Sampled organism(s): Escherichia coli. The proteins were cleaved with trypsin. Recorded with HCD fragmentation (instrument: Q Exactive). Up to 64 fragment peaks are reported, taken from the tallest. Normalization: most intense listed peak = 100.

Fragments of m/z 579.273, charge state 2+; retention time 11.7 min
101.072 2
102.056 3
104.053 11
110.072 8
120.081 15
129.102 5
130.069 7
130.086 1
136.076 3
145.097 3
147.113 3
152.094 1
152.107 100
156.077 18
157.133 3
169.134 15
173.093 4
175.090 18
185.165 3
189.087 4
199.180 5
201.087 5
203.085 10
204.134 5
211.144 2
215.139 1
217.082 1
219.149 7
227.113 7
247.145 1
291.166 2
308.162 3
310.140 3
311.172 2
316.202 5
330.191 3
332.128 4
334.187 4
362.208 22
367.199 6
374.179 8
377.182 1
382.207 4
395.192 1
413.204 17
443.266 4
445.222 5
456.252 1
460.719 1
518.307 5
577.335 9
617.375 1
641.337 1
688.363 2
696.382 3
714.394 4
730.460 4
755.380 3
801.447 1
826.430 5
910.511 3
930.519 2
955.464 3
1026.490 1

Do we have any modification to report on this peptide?
Yes, it has crotonylation on K6.

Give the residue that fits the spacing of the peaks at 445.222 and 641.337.
The spacing comes out at 196.115. That corresponds to lysine (K) with crotonylation, residue mass 196.121.

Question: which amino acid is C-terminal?
Histidine (H).

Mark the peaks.
156.077: y1 +H, 227.113: y2 +A, 374.179: y3 +F, 445.222: y4 +A, 641.337: y5 +K(cr), 755.380: y6 +N, 826.430: y7 +A, 955.464: y8 +E, 1026.490: y9 +A, 203.085: b2 +MA, 332.128: b3 +E, 175.090: a2, 382.207: int(ANK(cr)), 102.056: E immonium, 104.053: M immonium, 110.072: H immonium, 120.081: F immonium

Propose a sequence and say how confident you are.
MAEANK(cr)AFAH [90%]

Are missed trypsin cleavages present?
Missed sites: 0.

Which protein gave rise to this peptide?
Small ribosomal subunit protein uS7 (rpsG, P66607), residues 144 to 153.